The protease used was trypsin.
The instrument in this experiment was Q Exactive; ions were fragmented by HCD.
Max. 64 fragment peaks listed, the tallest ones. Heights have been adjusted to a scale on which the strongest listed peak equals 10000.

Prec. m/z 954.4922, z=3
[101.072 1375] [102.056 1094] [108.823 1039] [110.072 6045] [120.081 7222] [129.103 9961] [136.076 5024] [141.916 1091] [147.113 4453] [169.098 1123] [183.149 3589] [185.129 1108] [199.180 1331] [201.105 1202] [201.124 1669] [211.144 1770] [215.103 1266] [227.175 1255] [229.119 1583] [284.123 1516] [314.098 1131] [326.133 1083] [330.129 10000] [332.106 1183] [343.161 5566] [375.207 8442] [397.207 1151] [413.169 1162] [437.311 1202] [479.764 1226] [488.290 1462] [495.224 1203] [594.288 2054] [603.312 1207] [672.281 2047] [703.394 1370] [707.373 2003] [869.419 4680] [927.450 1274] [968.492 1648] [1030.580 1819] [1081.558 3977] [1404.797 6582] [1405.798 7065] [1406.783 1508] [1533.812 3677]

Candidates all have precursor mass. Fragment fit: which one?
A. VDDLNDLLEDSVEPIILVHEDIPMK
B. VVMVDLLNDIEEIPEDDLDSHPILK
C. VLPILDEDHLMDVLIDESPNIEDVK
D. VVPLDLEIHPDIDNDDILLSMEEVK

A fits best. Matched b and y ions stand at 12 for A, 1 for B, 1 for C and 1 for D.

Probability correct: 0.99
Peaks accounted for:
| m/z | ion |
|---|---|
| 330.13 | b3 |
| 129.10 | y1-H2O |
| 375.21 | y3 |
| 1405.80 | y12 isotope |
| 1404.80 | y12 |
| 110.07 | imm H |
| 343.16 | int(DLN) |
| 869.42 | y7 |
| 147.11 | y1 |
| 1081.56 | y9 |
| 1533.81 | y13 |
| 183.15 | int(PI-CO) |
| 672.28 | b6 |
| 211.14 | int(PI) |
| 201.12 | int(DL-CO) |
| 968.49 | y8 |
| 229.12 | int(DL) |
| 488.29 | y4 |
| 199.18 | int(LL-CO) |
| 215.10 | b2 |
| 227.18 | int(LL) |
| 603.31 | y5 |
| 437.31 | int(PIIL) |
| 102.06 | imm E |